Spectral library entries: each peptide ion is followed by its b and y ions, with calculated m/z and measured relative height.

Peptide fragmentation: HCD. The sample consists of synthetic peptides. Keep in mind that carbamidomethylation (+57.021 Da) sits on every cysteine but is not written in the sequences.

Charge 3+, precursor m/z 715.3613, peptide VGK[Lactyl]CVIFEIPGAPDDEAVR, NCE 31
[876.465] 999 [b7], [1026.485] 645 [y10], [801.374] 515 [y7], [513.746] 305 [y10^2], [401.190] 172 [y7^2], [929.432] 136 [y9], [345.224] 121 [y3], [589.294] 110 [y5], [704.321] 108 [y6], [175.119] 70 [y1]
[474.267] 59 [y4], [438.736] 50 [b7^2], [872.411] 45 [y8], [357.213] 42 [b3], [570.288] 33 [y11^2], [436.709] 26 [y8^2], [814.420] 23 [y15^2], [559.799] 23 [b9^2], [835.908] 23 [b15^2], [1005.507] 18 [b8]
[465.220] 11 [y9^2], [708.344] 3 [y13^2]

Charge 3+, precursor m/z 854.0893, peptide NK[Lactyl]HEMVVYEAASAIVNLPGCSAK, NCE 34
[910.445] 999 [b7], [811.377] 604 [b6], [601.779] 569 [b9^2], [619.287] 369 [y6], [637.298] 329 [b10^2], [1073.508] 310 [b8], [1202.551] 252 [b9], [712.308] 245 [b5], [537.258] 234 [b8^2], [581.268] 151 [b4]
[147.113] 118 [y1], [522.234] 102 [y5], [1273.588] 100 [b10], [672.816] 92 [b11^2], [305.182] 92 [y3], [452.225] 91 [b3], [315.166] 83 [b2], [455.726] 78 [b7^2], [1344.625] 66 [b11], [218.150] 45 [y2]
[716.332] 36 [b12^2], [679.858] 36 [y14^2]

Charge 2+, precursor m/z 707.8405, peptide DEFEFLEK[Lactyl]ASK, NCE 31
[245.077] 999 [b2], [894.493] 484 [y7], [747.425] 356 [y6], [634.341] 329 [y5], [1023.536] 323 [y8], [505.298] 293 [y4], [147.113] 289 [y1], [392.145] 186 [b3], [305.182] 177 [y3], [1170.604] 171 [y9]
[234.145] 165 [y2], [521.188] 85 [b4], [447.750] 31 [y7^2], [668.256] 29 [b5], [374.216] 25 [y6^2], [585.806] 12 [y9^2], [910.383] 7 [b7], [1299.647] 6 [y10], [1181.536] 1 [b9]

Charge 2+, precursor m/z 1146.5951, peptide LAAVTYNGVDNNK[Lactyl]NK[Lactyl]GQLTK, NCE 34
[256.166] 999 [b3], [185.128] 684 [b2], [546.325] 539 [y5], [860.484] 523 [y7], [1403.713] 482 [y11], [746.441] 354 [y6], [1559.802] 302 [y13], [248.160] 268 [y2], [147.113] 229 [y1], [1174.643] 192 [y9]
[1288.686] 190 [y10], [355.234] 145 [b4], [361.245] 110 [y3]

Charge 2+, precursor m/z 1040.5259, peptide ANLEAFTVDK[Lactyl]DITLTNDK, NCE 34
[186.087] 999 [b2], [477.230] 611 [y4], [691.362] 528 [y6], [299.171] 397 [b3], [147.113] 318 [y1], [590.314] 285 [y5], [428.214] 268 [b4], [1234.616] 260 [y10], [804.446] 225 [y7], [376.183] 212 [y3]
[1119.589] 211 [y9], [262.140] 190 [y2], [1434.732] 169 [y12], [919.473] 152 [y8], [499.251] 102 [b5], [1581.801] 86 [y13], [1333.685] 85 [y11], [747.367] 77 [b7]

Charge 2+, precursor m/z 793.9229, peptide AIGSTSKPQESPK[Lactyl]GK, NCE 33
[942.489] 999 [y8], [501.303] 398 [y4], [701.862] 263 [y13^2], [204.134] 248 [y2], [1402.717] 196 [y13], [1157.616] 167 [y10], [588.335] 120 [y5], [404.250] 112 [y3], [185.128] 95 [b2], [242.150] 88 [b3]
[1258.664] 87 [y11], [1086.543] 73 [b11], [147.113] 55 [y1]